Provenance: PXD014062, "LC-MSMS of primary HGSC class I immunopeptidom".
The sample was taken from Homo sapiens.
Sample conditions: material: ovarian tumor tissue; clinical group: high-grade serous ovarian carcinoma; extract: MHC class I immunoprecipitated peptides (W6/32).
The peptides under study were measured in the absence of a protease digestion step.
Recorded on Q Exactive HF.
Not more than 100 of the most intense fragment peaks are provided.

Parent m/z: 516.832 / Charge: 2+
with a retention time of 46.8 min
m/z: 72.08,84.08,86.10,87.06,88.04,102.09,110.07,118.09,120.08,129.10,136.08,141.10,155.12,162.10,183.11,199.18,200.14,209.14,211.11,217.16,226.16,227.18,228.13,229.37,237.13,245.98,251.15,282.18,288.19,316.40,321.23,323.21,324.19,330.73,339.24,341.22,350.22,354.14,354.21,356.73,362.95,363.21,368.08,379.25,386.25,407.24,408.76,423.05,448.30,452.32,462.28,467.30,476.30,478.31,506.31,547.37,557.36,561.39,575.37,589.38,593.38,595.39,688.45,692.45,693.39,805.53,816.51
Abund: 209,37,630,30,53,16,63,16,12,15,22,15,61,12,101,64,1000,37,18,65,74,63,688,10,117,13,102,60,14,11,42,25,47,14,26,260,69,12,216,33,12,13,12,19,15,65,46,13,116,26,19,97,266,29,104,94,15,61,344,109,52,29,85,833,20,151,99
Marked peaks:
118.09,y1 +V
217.16,y2 +V
354.21,y3 +H
467.30,y4 +L
595.39,y5 +K
692.45,y6 +P
805.53,y7 +L
228.13,b2 +NL
341.22,b3 +L
816.51,b7
408.76,b7 2+
211.11,b2-NH3
323.21,b3-H2O
324.19,b3-NH3
87.06,a1
200.14,a2
199.18,int LL-CO
209.14,int HV-CO
226.16,int PK
227.18,int LL
237.13,int HV
251.15,int LH
339.24,int LPK
350.22,int LHV
379.25,int KLH
452.32,int LLPK
476.30,int PKLH
478.31,int KLHV
575.37,int PKLHV
72.08,imm(V)
84.08,imm(K-NH3)
86.10,imm(L/I)
110.07,imm(H)
Potential peptides:
  NLLPKLHVV - confident
Mods: none
Share of listed intensity explained: 81%
Cleavages seen: 7 of 8
Protein: Chloride intracellular channel protein 5 (CLIC5, Q9NZA1)
Taxon: Homo sapiens
Observed mass: 1031.649 Da
Residues the ladder does not order: N1-L2